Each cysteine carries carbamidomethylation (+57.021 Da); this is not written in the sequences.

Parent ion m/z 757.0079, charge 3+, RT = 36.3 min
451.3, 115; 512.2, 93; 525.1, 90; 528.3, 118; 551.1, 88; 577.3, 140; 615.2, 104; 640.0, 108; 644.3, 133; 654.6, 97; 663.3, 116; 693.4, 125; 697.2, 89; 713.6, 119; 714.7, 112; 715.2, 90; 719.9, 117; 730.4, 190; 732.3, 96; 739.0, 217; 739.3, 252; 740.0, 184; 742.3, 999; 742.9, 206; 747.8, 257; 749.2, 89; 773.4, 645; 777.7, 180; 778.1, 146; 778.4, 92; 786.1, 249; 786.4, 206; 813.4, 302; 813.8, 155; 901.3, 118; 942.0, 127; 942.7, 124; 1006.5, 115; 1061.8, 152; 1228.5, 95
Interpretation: GAEEQEAAPREEAQPEDEGVK, 99%
Explained intensity: 45%
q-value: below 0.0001
Neutral mass: 2268.002 Da
Residues whose order the peaks leave open: G1-E3, Q5-E6, P9-A13, P15-K21
Annotation:
451.3, 115 "y(8)++"; 512.2, 93 "unknown"; 525.1, 90 "unknown"; 528.3, 118 "unknown"; 551.1, 88 "unknown"; 577.3, 140 "unknown"; 615.2, 104 "unknown"; 640.0, 108 "unknown"; 644.3, 133 "b(6)"; 654.6, 97 "unknown"; 663.3, 116 "unknown"; 693.4, 125 "unknown"; 697.2, 89 "b(7)-H2O"; 713.6, 119 "unknown"; 714.7, 112 "unknown"; 715.2, 90 "b(7)"; 719.9, 117 "unknown"; 730.4, 190 "unknown"; 732.3, 96 "unknown"; 739.0, 217 "unknown"; 739.3, 252 "unknown"; 740.0, 184 "unknown"; 742.3, 999 "y(13)++"; 742.9, 206 "unknown"; 747.8, 257 "unknown"; 749.2, 89 "b(14)++"; 773.4, 645 "y(7)"; 777.7, 180 "y(14)++"; 778.1, 146 "unknown"; 778.4, 92 "unknown"; 786.1, 249 "unknown"; 786.4, 206 "b(8)"; 813.4, 302 "y(15)++"; 813.8, 155 "unknown"; 901.3, 118 "y(8)"; 942.0, 127 "y(17)++"; 942.7, 124 "unknown"; 1006.5, 115 "y(18)++"; 1061.8, 152 "unknown"; 1228.5, 95 "unknown"

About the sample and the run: Sample origin: Prymnesium parvum. Experimental condition: strain: 12B1; material: lyophilized cell pellet; extract: tryptic peptides (urea/SDS lysate). The digestion used trypsin. Acquired on Orbitrap Fusion with CID. Fragment masses are of low resolution, good to about 0.5 m/z.